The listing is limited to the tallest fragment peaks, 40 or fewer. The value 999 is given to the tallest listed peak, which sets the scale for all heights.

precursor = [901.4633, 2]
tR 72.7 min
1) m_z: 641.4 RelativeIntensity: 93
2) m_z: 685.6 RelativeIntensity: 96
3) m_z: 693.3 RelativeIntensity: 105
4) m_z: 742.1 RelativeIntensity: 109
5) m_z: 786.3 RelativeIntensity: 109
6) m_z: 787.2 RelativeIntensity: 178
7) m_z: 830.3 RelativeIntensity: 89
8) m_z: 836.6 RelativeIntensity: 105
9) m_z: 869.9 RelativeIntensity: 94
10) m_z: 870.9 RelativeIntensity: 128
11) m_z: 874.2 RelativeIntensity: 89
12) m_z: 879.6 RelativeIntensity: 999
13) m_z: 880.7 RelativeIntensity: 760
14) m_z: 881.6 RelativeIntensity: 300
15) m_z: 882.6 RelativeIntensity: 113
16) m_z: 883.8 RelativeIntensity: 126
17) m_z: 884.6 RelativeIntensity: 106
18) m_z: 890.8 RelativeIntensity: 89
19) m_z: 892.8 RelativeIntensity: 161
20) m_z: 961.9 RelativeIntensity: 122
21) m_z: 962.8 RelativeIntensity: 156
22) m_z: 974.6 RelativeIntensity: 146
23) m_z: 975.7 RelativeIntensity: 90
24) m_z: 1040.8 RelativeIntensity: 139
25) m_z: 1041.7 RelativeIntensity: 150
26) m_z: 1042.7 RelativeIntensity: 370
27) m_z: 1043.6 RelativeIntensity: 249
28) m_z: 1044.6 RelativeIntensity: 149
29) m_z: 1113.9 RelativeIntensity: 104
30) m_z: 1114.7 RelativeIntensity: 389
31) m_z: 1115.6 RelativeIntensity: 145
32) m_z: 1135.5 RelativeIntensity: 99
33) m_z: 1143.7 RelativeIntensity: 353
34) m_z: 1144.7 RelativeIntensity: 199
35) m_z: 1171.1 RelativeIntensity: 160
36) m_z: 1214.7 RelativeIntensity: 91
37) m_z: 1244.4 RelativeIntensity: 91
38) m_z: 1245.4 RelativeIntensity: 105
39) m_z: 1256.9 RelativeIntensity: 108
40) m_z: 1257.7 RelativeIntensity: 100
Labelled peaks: y7 at 879.6 | y8 +Y at 1042.7 | y9 +T at 1143.7 | y10 +L at 1256.9 | b6-H2O at 641.4 | prec-H2O(2+) at 892.8 | y8 iso1 at 1043.6 | y9 iso1 at 1144.7 | y10 iso1 at 1257.7
Proposed peptide: TEADELTYPMHILIR - 90%
Modifications: none | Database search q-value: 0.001 | Source protein: Metal-dependent carboxypeptidase (SAMN02745229_03509, A0A1M6DD44) | Residues: 347-361

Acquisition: Synthetic consortia of gut-derived bacteria were grown as single cultures, pairwise cultures and four-member communities in YCFA medium with wheat straw fiber or fructose as the carbon source. Proteomes of cell pellets and supernatants were profiled to test how community partners, versus carbon source, shape each species' protein abundance and functional overlap. Sample details: medium: YCFA medium. Protein cleavage by trypsin. Fragmentation used: CID. Fragments were measured at unit resolution, so match them within 0.5 m/z.